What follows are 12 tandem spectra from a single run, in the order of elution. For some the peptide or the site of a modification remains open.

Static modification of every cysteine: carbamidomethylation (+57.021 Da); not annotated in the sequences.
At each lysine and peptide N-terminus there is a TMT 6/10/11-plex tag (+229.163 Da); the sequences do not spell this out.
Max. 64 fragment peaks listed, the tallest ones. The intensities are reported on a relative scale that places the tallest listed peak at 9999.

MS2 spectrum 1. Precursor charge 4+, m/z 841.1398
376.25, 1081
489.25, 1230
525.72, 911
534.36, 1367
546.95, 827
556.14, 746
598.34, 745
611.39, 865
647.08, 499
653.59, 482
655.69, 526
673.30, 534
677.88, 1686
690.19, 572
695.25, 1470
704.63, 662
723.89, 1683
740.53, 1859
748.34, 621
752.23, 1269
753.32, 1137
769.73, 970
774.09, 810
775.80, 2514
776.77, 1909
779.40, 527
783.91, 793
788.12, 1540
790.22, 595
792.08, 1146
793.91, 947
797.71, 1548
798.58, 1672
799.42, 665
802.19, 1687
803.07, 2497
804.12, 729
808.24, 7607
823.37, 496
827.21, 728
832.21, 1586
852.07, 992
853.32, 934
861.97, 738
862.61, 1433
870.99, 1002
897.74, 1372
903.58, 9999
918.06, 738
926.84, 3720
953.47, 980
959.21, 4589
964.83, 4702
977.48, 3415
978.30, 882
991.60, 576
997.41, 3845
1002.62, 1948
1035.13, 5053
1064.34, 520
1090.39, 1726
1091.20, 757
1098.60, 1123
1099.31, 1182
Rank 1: unidentified

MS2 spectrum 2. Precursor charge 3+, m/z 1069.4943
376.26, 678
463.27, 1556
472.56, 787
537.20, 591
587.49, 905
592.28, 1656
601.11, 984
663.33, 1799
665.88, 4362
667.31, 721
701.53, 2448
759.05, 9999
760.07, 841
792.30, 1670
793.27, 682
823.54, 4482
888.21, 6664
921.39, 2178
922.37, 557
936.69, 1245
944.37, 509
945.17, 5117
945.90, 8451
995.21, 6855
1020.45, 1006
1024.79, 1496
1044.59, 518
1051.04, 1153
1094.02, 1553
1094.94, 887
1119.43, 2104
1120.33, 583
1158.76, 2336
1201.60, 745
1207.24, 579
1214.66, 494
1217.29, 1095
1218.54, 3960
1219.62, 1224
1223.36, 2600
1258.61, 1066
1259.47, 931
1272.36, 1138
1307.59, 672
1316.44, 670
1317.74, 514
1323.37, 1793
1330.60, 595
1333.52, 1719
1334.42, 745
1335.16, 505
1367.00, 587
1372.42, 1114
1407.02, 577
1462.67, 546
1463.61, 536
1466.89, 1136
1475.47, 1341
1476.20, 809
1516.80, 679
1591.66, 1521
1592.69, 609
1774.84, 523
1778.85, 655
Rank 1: KVEEEQEADEEDVS[+79.9663]EEEAESK with an M+1 precursor, 90%
Peak identities: {"y(1)": 376.26, "y(2)": 463.27, "b(5)^2+": 537.20, "b(1)": 587.49, "y(3)": 592.28, "y(4)": 663.33, "b(7)^2+": 665.88, "y(10)-H3PO4^2+": 667.31, "b(8)^2+": 701.53, "b(9)^2+": 759.05, "y(5)": 792.30, "y(5) iso1": 793.27, "b(10)^2+": 823.54, "b(11)^2+": 888.21, "y(6)": 921.39, "y(6) iso1": 922.37, "b(4)": 944.37, "b(12)^2+": 945.90, "b(13)^2+": 995.21, "b(15)-H3PO4^2+": 1094.02, "y(8)-H3PO4": 1119.43, "y(8)-H3PO4 iso1": 1120.33, "b(16)-H3PO4^2+": 1158.76, "b(6)": 1201.60, "y(9)-H3PO4": 1218.54, "y(9)-H3PO4 iso1": 1219.62, "b(17)-H3PO4^2+": 1223.36, "b(18)-H3PO4^2+": 1258.61, "b(17)^2+": 1272.36, "b(18)^2+": 1307.59, "y(9)": 1316.44, "b(19)-H3PO4^2+": 1323.37, "b(7)": 1330.60, "y(10)-H3PO4": 1333.52, "y(10)-H3PO4 iso1": 1334.42, "b(20)-H3PO4^2+": 1367.00, "b(19)^2+": 1372.42, "y(11)-H3PO4": 1462.67, "y(11)-H3PO4 iso1": 1463.61, "b(9)": 1516.80, "y(12)-H3PO4": 1591.66, "y(12)-H3PO4 iso1": 1592.69, "b(11)": 1774.84}

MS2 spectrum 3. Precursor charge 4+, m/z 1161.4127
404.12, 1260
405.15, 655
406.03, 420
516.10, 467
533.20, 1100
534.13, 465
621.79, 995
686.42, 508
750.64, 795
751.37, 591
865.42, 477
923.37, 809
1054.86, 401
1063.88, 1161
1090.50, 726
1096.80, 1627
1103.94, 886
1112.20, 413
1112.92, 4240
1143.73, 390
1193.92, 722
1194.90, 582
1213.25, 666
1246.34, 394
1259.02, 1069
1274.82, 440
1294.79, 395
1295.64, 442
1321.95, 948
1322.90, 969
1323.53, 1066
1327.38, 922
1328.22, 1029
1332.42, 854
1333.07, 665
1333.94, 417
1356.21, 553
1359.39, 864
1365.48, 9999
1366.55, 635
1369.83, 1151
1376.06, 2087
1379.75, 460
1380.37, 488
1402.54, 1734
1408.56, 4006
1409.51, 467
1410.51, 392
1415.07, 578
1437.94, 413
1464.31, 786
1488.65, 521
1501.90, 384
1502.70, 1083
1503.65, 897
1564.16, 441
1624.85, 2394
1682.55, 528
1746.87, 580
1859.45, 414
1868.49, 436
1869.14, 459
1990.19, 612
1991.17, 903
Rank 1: unassigned

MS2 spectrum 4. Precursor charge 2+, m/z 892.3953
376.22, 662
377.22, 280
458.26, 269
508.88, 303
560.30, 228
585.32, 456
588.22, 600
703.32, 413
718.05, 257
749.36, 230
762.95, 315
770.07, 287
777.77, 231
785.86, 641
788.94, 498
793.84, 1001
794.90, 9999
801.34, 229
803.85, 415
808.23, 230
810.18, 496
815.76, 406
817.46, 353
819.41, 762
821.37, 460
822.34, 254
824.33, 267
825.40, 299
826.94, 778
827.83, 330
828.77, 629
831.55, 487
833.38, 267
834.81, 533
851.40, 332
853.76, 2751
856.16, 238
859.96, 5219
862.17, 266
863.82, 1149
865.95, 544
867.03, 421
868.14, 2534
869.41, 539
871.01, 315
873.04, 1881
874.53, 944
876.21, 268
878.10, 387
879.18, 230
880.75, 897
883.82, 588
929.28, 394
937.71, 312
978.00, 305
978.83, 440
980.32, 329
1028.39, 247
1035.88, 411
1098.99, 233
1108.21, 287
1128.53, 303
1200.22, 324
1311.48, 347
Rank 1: none found

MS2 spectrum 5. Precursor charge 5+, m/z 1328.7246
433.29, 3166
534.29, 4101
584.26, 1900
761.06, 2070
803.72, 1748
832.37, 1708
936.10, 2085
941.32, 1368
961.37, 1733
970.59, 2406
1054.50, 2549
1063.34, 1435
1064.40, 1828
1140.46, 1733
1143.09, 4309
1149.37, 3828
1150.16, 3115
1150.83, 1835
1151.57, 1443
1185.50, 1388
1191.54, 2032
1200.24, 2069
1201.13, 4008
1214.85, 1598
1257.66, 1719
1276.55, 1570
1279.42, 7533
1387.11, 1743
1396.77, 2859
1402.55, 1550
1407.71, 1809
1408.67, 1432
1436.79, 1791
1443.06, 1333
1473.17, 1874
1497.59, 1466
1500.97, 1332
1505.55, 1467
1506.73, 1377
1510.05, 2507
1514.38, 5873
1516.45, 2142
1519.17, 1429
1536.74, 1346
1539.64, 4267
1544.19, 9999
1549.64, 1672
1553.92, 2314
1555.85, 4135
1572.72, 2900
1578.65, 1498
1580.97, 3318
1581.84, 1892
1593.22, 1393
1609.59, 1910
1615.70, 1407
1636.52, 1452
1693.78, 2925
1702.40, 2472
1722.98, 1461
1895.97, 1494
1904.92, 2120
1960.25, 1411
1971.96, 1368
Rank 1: no confident match

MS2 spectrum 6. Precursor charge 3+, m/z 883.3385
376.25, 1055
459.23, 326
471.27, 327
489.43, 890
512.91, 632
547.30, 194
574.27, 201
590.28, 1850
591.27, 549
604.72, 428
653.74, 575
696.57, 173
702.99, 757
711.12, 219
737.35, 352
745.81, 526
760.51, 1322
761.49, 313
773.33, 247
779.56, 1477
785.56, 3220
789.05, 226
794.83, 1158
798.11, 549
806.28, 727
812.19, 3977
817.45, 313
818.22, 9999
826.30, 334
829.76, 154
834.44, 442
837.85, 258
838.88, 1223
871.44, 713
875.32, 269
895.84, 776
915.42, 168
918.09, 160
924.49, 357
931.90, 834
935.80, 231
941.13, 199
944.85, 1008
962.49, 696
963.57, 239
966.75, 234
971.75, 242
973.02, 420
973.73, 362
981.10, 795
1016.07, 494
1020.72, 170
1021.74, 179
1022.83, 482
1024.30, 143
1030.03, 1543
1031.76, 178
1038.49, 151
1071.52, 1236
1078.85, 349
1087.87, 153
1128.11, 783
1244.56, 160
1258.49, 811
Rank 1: no confident match

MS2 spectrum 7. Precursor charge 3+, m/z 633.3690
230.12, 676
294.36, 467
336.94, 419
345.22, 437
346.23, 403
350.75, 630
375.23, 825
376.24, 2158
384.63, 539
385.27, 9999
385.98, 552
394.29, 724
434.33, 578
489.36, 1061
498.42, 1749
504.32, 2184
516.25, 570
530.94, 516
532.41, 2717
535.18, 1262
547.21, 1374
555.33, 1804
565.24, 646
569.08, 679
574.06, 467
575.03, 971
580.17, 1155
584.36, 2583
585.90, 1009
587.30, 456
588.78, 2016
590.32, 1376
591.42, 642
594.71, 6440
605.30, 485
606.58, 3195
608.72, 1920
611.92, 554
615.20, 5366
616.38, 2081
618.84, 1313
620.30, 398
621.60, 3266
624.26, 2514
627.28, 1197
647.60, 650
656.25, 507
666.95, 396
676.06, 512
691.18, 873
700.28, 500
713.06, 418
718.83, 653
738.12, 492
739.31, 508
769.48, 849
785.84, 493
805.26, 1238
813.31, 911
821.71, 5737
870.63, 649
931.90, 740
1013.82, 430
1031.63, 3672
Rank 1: KLS[+79.9663]PENTTLK, 90%
Peak identities: {"b(1)^2+": 294.36, "b(2)^2+": 350.75, "y(1)": 376.24, "b(3)-H3PO4^2+": 385.27, "y(2)": 489.36, "b(5)-H3PO4^2+": 498.42, "y(7)^2+": 516.25, "b(5)^2+": 547.21, "b(6)-H3PO4^2+": 555.33, "b(1)": 587.30, "y(3)": 590.32, "y(3) iso1": 591.42, "y(4)": 691.18, "b(9)-H3PO4^2+": 713.06, "b(3)-H3PO4": 769.48, "y(5)": 805.26, "y(7)": 1031.63}

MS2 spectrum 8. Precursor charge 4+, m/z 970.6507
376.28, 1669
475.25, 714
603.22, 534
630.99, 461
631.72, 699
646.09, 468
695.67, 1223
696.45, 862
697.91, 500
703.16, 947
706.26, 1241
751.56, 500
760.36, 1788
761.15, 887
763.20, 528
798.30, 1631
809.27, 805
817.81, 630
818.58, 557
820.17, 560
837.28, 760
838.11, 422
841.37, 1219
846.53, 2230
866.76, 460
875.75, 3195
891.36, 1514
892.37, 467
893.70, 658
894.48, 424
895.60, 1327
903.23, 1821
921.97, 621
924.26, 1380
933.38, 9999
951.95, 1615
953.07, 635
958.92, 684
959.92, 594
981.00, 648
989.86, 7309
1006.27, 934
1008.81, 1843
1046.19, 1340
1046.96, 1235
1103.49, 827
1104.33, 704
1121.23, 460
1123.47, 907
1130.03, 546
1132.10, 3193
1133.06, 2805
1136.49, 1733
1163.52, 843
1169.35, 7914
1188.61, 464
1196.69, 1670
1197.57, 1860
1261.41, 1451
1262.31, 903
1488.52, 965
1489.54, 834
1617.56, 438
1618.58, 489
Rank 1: unknown

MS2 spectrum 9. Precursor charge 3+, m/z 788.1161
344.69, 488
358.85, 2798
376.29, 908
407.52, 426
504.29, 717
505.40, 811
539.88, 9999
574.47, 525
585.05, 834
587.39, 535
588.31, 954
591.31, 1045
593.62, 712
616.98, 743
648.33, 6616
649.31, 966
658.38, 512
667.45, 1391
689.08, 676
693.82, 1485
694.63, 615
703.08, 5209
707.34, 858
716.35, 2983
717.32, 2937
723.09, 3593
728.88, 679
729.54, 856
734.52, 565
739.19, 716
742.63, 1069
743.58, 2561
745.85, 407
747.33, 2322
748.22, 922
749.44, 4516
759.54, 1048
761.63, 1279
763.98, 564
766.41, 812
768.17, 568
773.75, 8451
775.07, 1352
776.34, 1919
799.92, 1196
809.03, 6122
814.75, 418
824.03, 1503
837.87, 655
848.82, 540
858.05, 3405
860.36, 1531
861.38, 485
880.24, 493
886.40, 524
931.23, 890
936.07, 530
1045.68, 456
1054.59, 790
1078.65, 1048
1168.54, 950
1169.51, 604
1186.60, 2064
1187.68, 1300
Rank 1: EKARCAELEEALQK, 45%
Peak identities: {"y(4)^2+": 344.69, "b(2)^2+": 358.85, "y(1)": 376.29, "y(2)": 504.29, "b(2)": 716.35, "a(3)": 759.54, "b(9)^2+": 773.75, "y(12)^2+": 824.03, "b(10)^2+": 837.87}

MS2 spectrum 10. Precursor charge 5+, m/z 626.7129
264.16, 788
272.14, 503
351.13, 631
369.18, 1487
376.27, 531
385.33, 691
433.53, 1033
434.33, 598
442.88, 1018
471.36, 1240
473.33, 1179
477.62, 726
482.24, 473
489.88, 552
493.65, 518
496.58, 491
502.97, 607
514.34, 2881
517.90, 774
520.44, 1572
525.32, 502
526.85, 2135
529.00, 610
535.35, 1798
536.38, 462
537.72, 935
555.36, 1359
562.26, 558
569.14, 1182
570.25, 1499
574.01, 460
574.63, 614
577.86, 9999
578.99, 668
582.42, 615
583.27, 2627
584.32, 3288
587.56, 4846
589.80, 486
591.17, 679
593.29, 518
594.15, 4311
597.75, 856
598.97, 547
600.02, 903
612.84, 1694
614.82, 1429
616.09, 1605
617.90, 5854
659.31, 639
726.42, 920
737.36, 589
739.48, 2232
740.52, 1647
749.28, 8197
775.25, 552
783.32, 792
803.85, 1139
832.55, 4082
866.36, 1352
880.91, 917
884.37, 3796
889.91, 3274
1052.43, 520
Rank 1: GLNPDGTPALSTLGGFS[+79.9663]PASKPSS[+79.9663]PR, 60%; else GLNPDGTPALSTLGGFS[+79.9663]PASKPS[+79.9663]SPR, 20%; else GLNPDGTPALSTLGGFS[+79.9663]PAS[+79.9663]KPSSPR, 10%
The doubt is over which residue is modified.
Peak identities (best match): {"y(2)": 272.14, "b(7)^2+": 442.88, "b(3)": 514.34, "y(5)-H3PO4": 525.32, "y(13)^3+": 555.36, "y(15)-H3PO4^3+ or b(4)-NH3": 594.15, "b(5)": 726.42, "y(12)^2+": 803.85, "y(13)^2+": 832.55, "b(7)-H2O": 866.36, "b(7)": 884.37, "b(9)": 1052.43}

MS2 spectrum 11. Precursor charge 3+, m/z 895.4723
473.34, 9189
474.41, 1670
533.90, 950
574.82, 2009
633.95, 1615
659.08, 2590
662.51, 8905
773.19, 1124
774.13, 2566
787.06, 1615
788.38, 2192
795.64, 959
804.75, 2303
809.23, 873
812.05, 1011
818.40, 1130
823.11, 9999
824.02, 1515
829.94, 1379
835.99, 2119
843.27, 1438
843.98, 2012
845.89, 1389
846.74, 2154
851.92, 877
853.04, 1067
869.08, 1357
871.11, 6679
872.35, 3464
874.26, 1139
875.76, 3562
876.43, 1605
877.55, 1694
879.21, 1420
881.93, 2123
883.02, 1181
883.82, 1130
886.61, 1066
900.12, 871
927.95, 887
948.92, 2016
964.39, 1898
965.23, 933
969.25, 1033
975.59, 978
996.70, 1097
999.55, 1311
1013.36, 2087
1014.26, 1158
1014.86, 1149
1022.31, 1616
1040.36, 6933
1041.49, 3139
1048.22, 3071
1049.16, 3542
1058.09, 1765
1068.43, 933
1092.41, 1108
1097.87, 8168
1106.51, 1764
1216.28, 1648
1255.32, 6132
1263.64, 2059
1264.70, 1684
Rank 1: IDHLSSSAPGS[+79.9663]PPDLLESVPK, 85%
Peak identities: {"y(2)": 473.34, "y(2) iso1": 474.41, "y(10)^2+": 662.51, "b(14)-H3PO4^2+": 787.06, "y(5)": 788.38, "y(13)^2+": 823.11, "b(14)^2+": 835.99, "y(15)-H3PO4^2+": 853.04, "b(16)-H3PO4^2+": 900.12, "b(16)^2+": 948.92, "b(17)-H3PO4^2+": 964.39, "b(7)": 969.25, "b(17)^2+": 1013.36, "b(8)": 1040.36, "b(8) iso1": 1041.49, "b(19)^2+ or b(20)-H3PO4^2+": 1106.51}

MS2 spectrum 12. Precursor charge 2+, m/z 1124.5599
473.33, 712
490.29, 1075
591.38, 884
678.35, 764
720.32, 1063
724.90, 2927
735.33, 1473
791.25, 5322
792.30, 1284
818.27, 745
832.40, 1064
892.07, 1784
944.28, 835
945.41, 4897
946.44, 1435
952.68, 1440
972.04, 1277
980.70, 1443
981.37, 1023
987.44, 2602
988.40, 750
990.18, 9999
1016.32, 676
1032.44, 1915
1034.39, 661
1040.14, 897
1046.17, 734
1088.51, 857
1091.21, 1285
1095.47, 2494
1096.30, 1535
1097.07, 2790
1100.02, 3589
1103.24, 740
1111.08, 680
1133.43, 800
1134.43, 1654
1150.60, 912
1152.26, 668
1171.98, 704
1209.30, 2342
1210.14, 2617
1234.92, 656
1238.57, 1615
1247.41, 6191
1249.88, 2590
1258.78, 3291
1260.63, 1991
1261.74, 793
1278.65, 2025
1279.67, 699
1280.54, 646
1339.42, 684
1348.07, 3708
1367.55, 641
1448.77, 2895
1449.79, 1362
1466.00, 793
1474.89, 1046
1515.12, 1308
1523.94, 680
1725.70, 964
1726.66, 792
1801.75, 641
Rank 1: no peptide assigned

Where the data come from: Biological source: Homo sapiens. Digestion was done with trypsin. Peptides were fragmented with CID and the spectra were recorded on Orbitrap Fusion Lumos. Fragments were measured at unit resolution, so match them within 0.5 m/z.